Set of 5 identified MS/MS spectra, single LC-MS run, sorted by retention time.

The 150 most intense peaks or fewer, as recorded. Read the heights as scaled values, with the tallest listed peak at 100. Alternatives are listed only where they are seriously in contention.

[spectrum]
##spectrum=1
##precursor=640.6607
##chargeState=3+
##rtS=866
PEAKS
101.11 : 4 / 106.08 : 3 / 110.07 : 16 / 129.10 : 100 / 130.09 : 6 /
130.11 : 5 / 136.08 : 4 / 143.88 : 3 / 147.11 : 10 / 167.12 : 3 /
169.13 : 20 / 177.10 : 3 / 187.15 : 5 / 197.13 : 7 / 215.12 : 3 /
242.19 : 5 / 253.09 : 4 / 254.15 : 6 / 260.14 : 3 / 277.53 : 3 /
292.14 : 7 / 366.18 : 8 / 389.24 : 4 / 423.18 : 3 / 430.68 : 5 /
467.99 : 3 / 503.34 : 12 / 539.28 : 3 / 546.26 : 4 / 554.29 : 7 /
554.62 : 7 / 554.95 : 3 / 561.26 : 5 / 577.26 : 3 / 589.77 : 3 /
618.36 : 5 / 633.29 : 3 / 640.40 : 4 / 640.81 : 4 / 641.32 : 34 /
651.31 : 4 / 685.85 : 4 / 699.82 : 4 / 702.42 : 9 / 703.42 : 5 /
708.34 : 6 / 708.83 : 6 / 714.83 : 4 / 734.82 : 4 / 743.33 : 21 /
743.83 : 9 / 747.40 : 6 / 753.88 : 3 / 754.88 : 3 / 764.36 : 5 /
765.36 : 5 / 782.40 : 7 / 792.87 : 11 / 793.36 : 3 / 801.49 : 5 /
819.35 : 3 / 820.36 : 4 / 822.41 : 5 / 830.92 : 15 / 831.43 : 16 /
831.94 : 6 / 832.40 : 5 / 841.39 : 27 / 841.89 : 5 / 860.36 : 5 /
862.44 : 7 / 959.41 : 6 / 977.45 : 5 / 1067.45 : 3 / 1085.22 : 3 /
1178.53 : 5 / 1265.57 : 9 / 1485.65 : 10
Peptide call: KMPGHMGNEHVTIQNVK (confidence 90%)
Intensity explained: 35%; Species: Saccharomyces cerevisiae; Neutral mass: 1918.960 Da
Peak annotations: 147.11 (y1); 702.42 (y6); 801.49 (y7); 753.88 (y13++); 782.40 (y14++); 830.92 (y15++); 260.14 (b2); 129.10 (y1-H2O); 130.09 (y1-NH3); 822.41 (y15-NH3++); 651.31 (b12-H2O++); 708.34 (b13-NH3++); 101.11 (a1); 110.07 (Imm-H); 130.11 (y1-H2O isotope); 703.42 (y6 isotope); 708.83 (b13-NH3++ isotope)

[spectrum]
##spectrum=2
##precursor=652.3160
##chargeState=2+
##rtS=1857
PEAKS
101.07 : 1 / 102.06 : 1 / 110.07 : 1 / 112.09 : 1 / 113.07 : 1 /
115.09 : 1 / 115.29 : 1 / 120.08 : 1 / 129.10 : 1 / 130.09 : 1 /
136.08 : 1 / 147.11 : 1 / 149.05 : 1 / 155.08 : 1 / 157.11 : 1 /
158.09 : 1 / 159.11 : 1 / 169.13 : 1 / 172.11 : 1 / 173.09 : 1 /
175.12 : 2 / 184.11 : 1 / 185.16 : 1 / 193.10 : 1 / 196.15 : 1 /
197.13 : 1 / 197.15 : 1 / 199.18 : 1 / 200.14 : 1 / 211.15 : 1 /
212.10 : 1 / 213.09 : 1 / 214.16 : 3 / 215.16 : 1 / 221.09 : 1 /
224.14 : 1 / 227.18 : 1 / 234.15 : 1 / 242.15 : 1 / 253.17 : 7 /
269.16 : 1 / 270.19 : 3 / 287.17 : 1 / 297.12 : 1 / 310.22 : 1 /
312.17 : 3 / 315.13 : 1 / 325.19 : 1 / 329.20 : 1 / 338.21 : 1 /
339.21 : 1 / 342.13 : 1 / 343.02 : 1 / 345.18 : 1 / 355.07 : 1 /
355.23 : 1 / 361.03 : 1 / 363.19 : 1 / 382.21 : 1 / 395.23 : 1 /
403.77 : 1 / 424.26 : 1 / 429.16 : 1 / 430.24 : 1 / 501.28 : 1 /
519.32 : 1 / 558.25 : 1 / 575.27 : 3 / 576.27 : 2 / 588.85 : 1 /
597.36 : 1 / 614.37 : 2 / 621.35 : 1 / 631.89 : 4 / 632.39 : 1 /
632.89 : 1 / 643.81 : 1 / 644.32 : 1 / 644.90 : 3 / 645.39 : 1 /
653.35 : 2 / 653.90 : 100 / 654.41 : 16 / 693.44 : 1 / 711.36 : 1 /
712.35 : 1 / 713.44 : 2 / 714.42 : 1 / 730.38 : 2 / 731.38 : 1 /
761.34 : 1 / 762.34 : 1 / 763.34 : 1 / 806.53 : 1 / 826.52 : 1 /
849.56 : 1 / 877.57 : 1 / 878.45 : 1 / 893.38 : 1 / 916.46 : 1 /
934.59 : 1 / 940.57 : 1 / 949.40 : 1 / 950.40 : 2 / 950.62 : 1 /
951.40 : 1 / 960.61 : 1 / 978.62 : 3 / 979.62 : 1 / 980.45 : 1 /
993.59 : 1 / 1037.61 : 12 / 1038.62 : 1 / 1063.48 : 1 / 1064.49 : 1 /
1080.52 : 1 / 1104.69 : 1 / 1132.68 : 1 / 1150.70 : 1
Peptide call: QLIGMGEPDESK (confidence 99%)
Intensity explained: 9%; Species: Saccharomyces cerevisiae; Neutral mass: 1302.617 Da
Peak annotations: 147.11 (y1); 234.15 (y2); 363.19 (y3); 575.27 (y5); 761.34 (y7); 949.40 (y9); 242.15 (b2); 355.23 (b3); 129.10 (y1-H2O); 130.09 (y1-NH3); 345.18 (y3-H2O); 224.14 (b2-H2O); 338.21 (b3-NH3); 395.23 (b4-NH3); 711.36 (b7-H2O); 101.07 (a1); 214.16 (a2); 102.06 (Imm-E); 215.16 (a2 isotope); 339.21 (b3-NH3 isotope); 576.27 (y5 isotope); 762.34 (y7 isotope); 763.34 (y7 2nd isotope)

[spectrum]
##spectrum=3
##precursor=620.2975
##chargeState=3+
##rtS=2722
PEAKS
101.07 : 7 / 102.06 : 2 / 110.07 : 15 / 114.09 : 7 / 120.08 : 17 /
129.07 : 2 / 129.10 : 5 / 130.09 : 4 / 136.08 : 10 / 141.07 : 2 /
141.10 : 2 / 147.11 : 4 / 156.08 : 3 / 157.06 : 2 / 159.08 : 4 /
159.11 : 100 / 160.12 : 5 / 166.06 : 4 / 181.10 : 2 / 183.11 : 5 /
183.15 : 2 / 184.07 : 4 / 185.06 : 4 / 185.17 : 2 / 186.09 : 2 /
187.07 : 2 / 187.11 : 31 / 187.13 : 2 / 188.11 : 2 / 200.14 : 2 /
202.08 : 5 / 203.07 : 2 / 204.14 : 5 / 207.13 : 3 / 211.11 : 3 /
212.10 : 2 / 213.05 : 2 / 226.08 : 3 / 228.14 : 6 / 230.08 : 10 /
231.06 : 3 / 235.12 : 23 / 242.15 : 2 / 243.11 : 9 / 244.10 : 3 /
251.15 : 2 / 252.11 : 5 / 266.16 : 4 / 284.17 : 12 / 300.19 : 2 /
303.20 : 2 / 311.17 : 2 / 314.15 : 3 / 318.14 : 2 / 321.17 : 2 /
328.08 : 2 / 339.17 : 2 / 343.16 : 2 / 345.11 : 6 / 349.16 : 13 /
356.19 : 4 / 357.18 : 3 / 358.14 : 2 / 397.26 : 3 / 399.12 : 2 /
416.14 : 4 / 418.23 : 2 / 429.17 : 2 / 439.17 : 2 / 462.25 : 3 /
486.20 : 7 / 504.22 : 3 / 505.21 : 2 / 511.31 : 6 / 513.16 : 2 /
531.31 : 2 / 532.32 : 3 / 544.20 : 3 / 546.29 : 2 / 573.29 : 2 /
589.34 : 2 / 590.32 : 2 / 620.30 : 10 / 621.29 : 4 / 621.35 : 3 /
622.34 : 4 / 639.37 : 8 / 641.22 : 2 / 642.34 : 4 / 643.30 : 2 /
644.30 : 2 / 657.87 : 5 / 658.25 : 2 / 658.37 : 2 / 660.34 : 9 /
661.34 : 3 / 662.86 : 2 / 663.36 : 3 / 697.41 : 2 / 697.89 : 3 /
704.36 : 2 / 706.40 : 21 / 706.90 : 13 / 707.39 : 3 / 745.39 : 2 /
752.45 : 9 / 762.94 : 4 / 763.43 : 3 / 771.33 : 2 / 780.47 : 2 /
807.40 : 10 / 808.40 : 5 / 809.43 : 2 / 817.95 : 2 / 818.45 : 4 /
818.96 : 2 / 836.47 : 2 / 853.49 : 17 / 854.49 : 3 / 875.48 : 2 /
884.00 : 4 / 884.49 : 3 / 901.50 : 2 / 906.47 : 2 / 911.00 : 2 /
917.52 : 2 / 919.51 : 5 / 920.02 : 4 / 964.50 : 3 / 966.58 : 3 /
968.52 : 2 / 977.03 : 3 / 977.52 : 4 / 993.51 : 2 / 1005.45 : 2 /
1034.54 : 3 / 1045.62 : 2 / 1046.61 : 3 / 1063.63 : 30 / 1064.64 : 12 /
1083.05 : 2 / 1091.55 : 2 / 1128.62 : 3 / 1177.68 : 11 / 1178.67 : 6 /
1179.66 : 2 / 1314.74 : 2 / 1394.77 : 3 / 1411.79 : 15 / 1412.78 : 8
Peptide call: ENLM(ox)YQASVFNQDVGK (confidence 99%)
Intensity explained: 20%; Species: Saccharomyces cerevisiae; Neutral mass: 1857.871 Da
Peak annotations: 147.11 (y1); 204.14 (y2); 303.20 (y3); 418.23 (y4); 546.29 (y5); 660.34 (y6); 807.40 (y7); 906.47 (y8); 993.51 (y9); 244.10 (b2); 357.18 (b3); 504.22 (b4); 129.10 (y1-H2O); 130.09 (y1-NH3); 187.11 (y2-NH3); 643.30 (y6-NH3); 226.08 (b2-H2O); 339.17 (b3-H2O); 486.20 (b4-H2O); 102.06 (a1); 620.30 (p+++); 101.07 (Imm-Q); 120.08 (Imm-F); 136.08 (Imm-Y); 188.11 (y2-NH3 isotope); 661.34 (y6 isotope); 808.40 (y7 isotope)

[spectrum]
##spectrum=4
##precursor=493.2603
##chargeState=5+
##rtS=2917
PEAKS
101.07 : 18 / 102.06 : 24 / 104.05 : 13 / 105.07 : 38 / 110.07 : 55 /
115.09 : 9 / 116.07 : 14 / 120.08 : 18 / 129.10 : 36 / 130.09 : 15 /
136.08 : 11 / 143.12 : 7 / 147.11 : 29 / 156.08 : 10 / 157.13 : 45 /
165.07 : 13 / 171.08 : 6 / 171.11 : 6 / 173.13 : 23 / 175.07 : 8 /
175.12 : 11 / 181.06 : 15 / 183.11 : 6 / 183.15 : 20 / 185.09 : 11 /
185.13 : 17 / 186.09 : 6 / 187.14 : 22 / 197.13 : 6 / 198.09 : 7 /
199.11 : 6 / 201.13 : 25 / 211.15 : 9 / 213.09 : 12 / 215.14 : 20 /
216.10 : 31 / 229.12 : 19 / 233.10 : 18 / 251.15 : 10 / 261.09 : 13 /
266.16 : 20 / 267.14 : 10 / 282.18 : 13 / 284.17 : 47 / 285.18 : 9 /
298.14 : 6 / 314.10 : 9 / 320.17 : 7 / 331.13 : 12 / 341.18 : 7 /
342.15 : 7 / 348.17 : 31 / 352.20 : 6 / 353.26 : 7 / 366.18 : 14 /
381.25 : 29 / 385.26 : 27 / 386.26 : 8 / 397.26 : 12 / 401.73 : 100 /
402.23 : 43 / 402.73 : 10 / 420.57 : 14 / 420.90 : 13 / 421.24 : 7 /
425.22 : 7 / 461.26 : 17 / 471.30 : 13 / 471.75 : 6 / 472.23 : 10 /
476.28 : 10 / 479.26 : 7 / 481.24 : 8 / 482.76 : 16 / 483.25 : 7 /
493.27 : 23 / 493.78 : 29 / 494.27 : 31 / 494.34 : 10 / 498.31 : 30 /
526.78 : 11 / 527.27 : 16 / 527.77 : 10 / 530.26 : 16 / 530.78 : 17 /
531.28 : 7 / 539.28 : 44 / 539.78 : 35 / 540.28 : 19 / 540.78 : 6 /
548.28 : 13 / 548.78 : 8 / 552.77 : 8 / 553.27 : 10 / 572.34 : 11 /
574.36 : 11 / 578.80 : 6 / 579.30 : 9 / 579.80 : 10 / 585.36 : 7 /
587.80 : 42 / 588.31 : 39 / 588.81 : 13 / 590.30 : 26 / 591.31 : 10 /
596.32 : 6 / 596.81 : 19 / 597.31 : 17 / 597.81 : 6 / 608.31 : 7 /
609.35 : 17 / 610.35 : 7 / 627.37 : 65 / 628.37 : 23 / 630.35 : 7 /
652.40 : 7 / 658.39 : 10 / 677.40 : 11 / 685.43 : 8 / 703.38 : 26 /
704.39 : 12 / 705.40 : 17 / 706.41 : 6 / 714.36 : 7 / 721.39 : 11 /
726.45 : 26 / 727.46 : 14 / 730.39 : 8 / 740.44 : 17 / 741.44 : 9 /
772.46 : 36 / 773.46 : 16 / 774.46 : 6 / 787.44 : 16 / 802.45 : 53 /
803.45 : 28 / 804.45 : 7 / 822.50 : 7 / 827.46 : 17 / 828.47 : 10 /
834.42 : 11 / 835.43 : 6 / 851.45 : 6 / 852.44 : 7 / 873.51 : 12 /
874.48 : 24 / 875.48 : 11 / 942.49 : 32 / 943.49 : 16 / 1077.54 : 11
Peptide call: EVHLELMKDPISQDSLETIHK (confidence 99%)
Intensity explained: 39%; Species: Saccharomyces cerevisiae; Neutral mass: 2461.265 Da
Peak annotations: 147.11 (y1); 284.17 (y2); 397.26 (y3); 498.31 (y4); 740.44 (y6); 827.46 (y7); 942.49 (y8); 471.75 (y8++); 579.30 (y10++); 229.12 (b2); 366.18 (b3); 479.26 (b4); 608.31 (b5); 721.39 (b6); 852.44 (b7); 548.28 (b9++); 596.81 (b10++); 129.10 (y1-H2O); 130.09 (y1-NH3); 266.16 (y2-H2O); 609.35 (y5-H2O); 526.78 (y9-H2O++); 527.27 (y9-NH3++); 348.17 (b3-H2O); 461.26 (b4-H2O); 590.30 (b5-H2O); 703.38 (b6-H2O); 352.20 (b6-H2O++); 834.42 (b7-H2O); 1077.54 (b9-H2O); 539.28 (b9-H2O++); 587.80 (b10-H2O++); 102.06 (a1); 201.13 (a2); 331.13 (int SQD); 101.07 (Imm-Q); 104.05 (Imm-M); 110.07 (Imm-H); 285.18 (y2 isotope); 527.77 (y9-NH3++ isotope); 539.78 (b9-H2O++ isotope); 540.28 (b9-H2O++ 2nd isotope); 540.78 (b9-H2O++ 3rd isotope); 548.78 (b9++ isotope); 588.31 (b10-H2O++ isotope); 588.81 (b10-H2O++ 2nd isotope); 597.31 (b10++ isotope); 610.35 (y5-H2O isotope); 828.47 (y7 isotope); 835.43 (b7-H2O isotope); 943.49 (y8 isotope)

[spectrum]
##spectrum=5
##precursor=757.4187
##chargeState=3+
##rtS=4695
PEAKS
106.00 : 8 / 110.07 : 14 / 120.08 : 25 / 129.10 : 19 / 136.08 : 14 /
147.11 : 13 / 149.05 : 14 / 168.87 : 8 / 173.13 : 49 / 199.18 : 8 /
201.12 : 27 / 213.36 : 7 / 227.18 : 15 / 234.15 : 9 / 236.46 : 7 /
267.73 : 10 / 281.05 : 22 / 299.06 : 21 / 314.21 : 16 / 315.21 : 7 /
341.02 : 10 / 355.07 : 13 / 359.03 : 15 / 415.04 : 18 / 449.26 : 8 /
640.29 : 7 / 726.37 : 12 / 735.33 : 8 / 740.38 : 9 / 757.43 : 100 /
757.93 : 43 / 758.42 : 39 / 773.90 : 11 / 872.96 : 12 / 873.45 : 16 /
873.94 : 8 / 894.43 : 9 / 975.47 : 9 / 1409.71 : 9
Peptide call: SIILVPTHELVDQVYETVSK (confidence 90%)
Intensity explained: 34%; Species: Saccharomyces cerevisiae; Neutral mass: 2269.234 Da
Peak annotations: 147.11 (y1); 234.15 (y2); 726.37 (y6); 1409.71 (y12); 773.90 (y13++); 872.96 (y15++); 201.12 (b2); 314.21 (b3); 129.10 (y1-H2O); 173.13 (a2); 110.07 (Imm-H); 136.08 (Imm-Y); 315.21 (b3 isotope); 873.45 (y15++ isotope)

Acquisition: The material is from Saccharomyces cerevisiae. The study screens AMPylated (and phosphorylated) proteins in yeast mitochondria from wild-type cells and cells lacking the SelO-family AMPylase Fmp40. Percoll-purified mitochondria from both strains were analysed label-free, alongside Trx3-myc pull-downs from both backgrounds. A role for Atp16 serine 29 modification in ATP synthase coupling was then tested with point mutants. Conditions of this sample: material: mitochondria; genotype: fmp40 deletion; method: Orbitrap Exploris 480, DDA positive mode. Proteins were proteolysed with trypsin. Ion dissociation was performed by HCD.